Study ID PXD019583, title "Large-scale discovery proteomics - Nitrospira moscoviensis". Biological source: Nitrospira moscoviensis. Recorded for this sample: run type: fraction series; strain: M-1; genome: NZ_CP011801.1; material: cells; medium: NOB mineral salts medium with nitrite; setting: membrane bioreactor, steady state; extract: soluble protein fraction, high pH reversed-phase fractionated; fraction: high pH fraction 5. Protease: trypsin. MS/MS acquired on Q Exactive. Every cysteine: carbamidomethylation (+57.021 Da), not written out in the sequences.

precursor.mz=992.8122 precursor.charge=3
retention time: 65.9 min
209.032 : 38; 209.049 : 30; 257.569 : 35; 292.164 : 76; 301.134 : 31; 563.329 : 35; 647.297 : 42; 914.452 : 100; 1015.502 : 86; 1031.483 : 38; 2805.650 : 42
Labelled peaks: [(292.164, "b2"), (647.297, "y6"), (914.452, "y9"), (1015.502, "y10")]
Plausible peptides: {"YKVATPANWKDGEDCIITPAVNDAEAK": "60%"}
Observed mass: 2975.415 Da